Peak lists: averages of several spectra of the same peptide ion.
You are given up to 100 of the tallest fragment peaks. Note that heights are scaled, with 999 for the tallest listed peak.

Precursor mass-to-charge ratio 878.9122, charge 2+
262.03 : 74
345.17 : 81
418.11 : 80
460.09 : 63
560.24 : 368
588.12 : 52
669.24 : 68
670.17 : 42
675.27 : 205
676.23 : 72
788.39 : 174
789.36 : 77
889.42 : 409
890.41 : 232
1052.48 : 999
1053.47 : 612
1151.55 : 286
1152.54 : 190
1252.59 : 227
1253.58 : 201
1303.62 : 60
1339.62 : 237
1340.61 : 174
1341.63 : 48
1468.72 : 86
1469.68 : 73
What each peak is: 345.17: y3 +GIR, 560.24: y5 +QS, 675.27: y6 +D, 788.39: y7 +L, 889.42: y8 +T, 1052.48: y9 +Y, 1151.55: y10 +V, 1252.59: y11 +T, 1339.62: y12 +S, 1468.72: y13 +E, 418.11: b4, 588.12: b6-H2O, 676.23: y6 M+1, 789.36: y7 M+1, 890.41: y8 M+1, 1053.47: y9 M+1, 1152.54: y10 M+1, 1253.58: y11 M+1, 1340.61: y12 M+1
Possible peptides:
1. GAC[Carbamidomethyl]ESTVYTLDQSGIR [almost certain, 99%]
PTMs: carbamidomethylation on C3
Monoisotopic mass: 1755.8098 Da
Share of listed intensity explained: 92%
Bond coverage: 10 of 15

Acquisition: Sample source (organism): Zea mays. The fragmentation method was HCD. MS2 resolution: low (0.5 m/z tolerance).